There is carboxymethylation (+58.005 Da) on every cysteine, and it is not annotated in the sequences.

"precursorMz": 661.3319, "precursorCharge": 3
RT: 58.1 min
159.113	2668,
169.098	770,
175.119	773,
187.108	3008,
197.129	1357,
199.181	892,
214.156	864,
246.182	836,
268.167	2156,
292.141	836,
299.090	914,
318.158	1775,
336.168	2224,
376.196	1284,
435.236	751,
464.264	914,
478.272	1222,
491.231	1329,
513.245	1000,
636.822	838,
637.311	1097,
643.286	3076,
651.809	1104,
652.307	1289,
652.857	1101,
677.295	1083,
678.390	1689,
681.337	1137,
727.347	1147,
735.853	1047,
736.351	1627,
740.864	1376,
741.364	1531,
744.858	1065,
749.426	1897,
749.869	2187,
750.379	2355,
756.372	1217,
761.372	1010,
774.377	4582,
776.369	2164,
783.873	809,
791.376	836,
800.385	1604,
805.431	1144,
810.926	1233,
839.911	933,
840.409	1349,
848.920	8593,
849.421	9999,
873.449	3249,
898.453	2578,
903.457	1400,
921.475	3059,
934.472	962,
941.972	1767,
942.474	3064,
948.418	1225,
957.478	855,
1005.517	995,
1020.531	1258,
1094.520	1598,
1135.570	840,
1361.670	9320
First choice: VSVPTHPEDVGDASLTMVK, very strong, 99%
Mods: none; Monoisotopic mass: 1980.9826 Da; Explained intensity: 60%
Peak identities:
849.42 y16++ 13C
1361.67 y13
848.92 y16++
942.47 y18++ 13C
921.48 y9
187.11 b2
159.11 a2
898.45 y17++
336.17 internal-PTH
749.87 y14++
268.17 b3-H2O
749.43 y7
318.16 internal-PTH-H2O
941.97 y18++
678.39 y6
800.39 y15++
741.36 y14-H2O++ 13C
903.46 y9-H2O
740.86 y14-H2O++
197.13 internal-VP
840.41 y16-NH3++
478.27 y4
681.34 y13++
677.30 internal-PTHPED
839.91 y16-H2O++
1135.57 y11
246.18 y2
169.10 b2-H2O
435.24 internal-VPTH

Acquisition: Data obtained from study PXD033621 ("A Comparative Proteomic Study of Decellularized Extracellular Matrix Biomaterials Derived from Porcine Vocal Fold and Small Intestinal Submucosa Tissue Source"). Sample organism: Sus scrofa. Sample conditions: material: vocal fold; treatment: decellularized. Proteins were subjected to digestion with trypsin. The measurements were made on Orbitrap Fusion.